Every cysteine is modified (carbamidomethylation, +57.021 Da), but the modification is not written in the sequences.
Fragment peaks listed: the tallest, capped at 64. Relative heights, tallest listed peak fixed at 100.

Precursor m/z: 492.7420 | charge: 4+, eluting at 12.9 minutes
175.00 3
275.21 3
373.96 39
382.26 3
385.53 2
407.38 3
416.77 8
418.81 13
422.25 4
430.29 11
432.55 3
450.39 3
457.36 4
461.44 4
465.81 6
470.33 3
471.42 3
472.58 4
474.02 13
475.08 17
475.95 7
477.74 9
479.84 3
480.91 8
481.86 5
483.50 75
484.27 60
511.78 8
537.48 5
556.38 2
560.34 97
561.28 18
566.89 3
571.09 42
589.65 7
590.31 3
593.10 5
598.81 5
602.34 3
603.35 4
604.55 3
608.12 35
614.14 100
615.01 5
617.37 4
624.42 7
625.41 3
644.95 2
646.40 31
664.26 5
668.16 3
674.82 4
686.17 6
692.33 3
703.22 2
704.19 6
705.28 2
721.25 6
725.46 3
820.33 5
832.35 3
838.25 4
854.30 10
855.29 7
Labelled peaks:
175.00: y1 +R
418.81: y6(2+)
483.50: y7(2+) +E
511.78: y8(2+) +G
560.34: y9(2+) +P
373.96: y9(3+)
624.42: y10(2+) +K
725.46: y12(2+) +TT
571.09: y14(3+) +TC
614.14: y15(3+) +E
721.25: b6
474.02: b8(2+) +KP
Matches:
  KETCTTKPGETCMIRR (near certain, 99%)
PTMs: only the fixed ones
Error: +0.1 ppm
Neutral mass: 1966.939 Da

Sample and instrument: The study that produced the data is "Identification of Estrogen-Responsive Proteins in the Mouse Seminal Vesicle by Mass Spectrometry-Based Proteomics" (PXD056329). The sample material stems from Mus musculus. Conditions of this sample: strain: CD-1; material: seminal vesicle; health: orchidectomized; treatment: vehicle (corn oil); time: 5 days daily injection, 24 h after last dose. The digestion used trypsin. Spectrometer: LTQ Orbitrap Velos. Expect fragment mass errors of up to 0.5 m/z.